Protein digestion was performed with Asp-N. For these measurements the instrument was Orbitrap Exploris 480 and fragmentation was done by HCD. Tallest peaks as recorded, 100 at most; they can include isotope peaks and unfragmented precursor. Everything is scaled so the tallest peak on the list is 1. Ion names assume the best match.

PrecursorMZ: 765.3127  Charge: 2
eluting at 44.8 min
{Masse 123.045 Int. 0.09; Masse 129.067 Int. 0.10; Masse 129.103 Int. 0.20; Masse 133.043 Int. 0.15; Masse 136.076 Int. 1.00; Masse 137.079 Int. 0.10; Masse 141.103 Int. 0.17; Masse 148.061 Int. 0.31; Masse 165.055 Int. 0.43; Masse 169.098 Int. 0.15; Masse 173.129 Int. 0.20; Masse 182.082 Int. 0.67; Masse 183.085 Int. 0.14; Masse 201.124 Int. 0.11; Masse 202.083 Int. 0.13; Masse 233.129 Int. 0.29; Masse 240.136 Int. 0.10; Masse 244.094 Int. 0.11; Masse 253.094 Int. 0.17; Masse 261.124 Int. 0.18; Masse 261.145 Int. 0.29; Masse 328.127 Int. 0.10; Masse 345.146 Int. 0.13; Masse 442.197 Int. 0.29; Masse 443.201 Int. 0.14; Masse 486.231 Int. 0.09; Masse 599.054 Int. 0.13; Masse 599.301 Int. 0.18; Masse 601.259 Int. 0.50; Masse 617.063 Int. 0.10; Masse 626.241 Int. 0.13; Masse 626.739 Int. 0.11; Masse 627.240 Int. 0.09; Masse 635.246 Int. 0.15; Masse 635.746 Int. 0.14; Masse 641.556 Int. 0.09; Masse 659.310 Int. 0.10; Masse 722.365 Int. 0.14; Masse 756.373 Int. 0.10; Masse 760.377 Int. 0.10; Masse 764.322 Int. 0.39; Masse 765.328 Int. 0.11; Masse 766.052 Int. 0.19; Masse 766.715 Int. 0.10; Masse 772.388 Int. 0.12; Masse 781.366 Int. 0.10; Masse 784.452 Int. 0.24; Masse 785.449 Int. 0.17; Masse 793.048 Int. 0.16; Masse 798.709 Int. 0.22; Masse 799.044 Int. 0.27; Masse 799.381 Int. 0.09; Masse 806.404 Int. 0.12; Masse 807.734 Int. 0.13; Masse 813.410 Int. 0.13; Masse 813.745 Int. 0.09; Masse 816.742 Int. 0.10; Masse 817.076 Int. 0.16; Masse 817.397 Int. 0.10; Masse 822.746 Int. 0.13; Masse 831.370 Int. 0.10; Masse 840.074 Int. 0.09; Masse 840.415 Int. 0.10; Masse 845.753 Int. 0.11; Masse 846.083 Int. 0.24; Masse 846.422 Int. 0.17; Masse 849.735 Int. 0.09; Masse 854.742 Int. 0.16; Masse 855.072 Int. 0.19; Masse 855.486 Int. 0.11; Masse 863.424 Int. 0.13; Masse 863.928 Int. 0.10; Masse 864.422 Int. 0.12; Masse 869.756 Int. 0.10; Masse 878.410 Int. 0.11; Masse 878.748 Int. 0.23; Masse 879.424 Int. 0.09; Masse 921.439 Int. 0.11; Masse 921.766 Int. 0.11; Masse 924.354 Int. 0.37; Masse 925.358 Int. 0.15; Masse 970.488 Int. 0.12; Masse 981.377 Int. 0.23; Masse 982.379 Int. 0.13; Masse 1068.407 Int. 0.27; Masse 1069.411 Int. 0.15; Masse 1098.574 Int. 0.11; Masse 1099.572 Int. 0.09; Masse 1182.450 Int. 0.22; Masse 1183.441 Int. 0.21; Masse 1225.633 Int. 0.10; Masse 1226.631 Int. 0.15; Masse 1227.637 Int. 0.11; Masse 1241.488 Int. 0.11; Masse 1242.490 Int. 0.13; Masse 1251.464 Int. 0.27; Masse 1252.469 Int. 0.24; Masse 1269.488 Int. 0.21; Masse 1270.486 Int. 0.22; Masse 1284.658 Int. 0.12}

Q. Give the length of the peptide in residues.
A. 13 residues.

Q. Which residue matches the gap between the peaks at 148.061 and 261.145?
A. Gap: 113.084 | Match: leucine or isoleucine (L/I) | Residue mass: 113.084

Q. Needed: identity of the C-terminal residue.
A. That is glutamate (E).

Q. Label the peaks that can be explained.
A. {"133.043": "imm C(cam)", "136.076": "imm Y", "137.079": "imm Y M+1", "148.061": "y(1)+", "261.145": "y(2)+", "486.231": "b(4)+", "601.259": "b(5)+", "626.241": "b(11)-H2O++", "626.739": "b(11)-H2O++ M+1", "627.240": "b(11)-H2O++ M+2", "635.246": "b(11)++", "635.746": "b(11)++ M+1", "924.354": "b(7)+", "925.358": "b(7)+ M+1", "981.377": "b(8)+", "982.379": "b(8)+ M+1", "1068.407": "b(9)+", "1069.411": "b(9)+ M+1", "1182.450": "b(10)+", "1241.488": "a(11)+", "1242.490": "a(11)+ M+1", "1251.464": "b(11)-H2O+", "1252.469": "b(11)-H2O+ M+1", "1269.488": "b(11)+", "1270.486": "b(11)+ M+1"}

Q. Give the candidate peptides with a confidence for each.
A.
- DRVDDYC(+57.02)GSNSLE - 99%